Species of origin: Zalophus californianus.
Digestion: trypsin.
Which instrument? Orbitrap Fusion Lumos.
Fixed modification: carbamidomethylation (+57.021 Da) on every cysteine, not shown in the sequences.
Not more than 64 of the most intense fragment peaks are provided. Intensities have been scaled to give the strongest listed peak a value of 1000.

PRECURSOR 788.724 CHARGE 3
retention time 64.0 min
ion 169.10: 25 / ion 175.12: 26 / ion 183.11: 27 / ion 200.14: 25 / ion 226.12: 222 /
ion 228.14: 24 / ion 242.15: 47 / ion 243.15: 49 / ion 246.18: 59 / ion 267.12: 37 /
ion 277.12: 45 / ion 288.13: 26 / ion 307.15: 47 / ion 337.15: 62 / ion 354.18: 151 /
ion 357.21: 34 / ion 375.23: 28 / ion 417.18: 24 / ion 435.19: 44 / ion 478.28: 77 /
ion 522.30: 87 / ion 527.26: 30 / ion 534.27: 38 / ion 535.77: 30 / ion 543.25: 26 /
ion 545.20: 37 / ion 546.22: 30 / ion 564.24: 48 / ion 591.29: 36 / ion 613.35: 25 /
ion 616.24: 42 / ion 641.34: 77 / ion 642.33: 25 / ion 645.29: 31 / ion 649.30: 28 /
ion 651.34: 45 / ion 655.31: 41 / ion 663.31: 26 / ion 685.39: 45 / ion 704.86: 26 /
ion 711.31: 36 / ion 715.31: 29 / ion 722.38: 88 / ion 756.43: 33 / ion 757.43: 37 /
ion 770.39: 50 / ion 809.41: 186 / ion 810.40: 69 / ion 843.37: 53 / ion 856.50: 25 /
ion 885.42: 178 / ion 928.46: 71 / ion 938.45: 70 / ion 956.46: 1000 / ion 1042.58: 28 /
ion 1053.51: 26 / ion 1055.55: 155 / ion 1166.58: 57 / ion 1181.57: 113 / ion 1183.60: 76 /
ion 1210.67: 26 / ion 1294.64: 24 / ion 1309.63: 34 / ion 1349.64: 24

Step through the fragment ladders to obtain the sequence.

The 3+ precursor at m/z 788.724 corresponds to a neutral mass of 2363.150 Da.

y series read C-terminus first; origin at water plus a proton (19.018):
y2 246.18: +227.16 = perhaps K + V (order unknown)
y3 375.23: +129.05 = E
y4 522.30: +147.07 = F
y5 651.34: +129.04 = E
y6 722.38: +71.04 = A
y7 809.41: +87.03 = S
y9 1055.55: +246.14 = perhaps F + V (order unknown)
y10 1183.60: +128.05 = Q
Gap from the last y ion to MH+: 1180.56 = a gap (residues unknown)

With a proton (1.007) as the starting point, the b ladder from the N-terminus reads:
b2 242.15: +241.14 = perhaps L/I + Q (order unknown)
b4 478.28: +236.13 = perhaps H + V (order unknown)
b5 641.34: +163.06 = Y
b6 770.39: +129.05 = E
b7 885.42: +115.03 = D
b8 956.46: +71.04 = A
b9 1053.51: +97.05 = P
b10 1181.57: +128.06 = Q
b11 1309.63: +128.06 = Q

So far the sequence reads [241.14 Da][236.13 Da]YEDAPQQ[246.14 Da]SAEFE[227.16 Da], with masses in place of the unread parts.

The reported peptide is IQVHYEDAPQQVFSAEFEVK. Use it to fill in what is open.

The gap of 241.14 is IQ, calculated 241.143.
The gap of 236.13 is VH, calculated 236.127.
The gap of 246.14 is VF, calculated 246.137.
The gap of 227.16 is VK, calculated 227.163.
Whole peptide: calculated 2363.143 Da, measured 2363.150.

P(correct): 0.99
Assignments: {"int AP": 169.10, "int QV-CO": 200.14, "int PQ": 226.12, "int QV": 228.14, "b2": 242.15, "y2": 246.18, "int EF": 277.12, "int PQQ": 354.18, "y3-H2O": 357.21, "y3": 375.23, "int FSAE": 435.19, "b4": 478.28, "y4": 522.30, "b9 2+": 527.26, "int HYED": 545.20, "b10 2+": 591.29, "a5": 613.35, "b5": 641.34, "y5": 651.34, "b11 2+": 655.31, "y12 2+": 704.86, "y6": 722.38, "b6": 770.39, "y7": 809.41, "b7": 885.42, "a8": 928.46, "b8-H2O": 938.45, "b8": 956.46, "b9": 1053.51, "y9": 1055.55, "y10-NH3": 1166.58, "b10": 1181.57, "y10": 1183.60, "y11-NH3": 1294.64, "b11": 1309.63}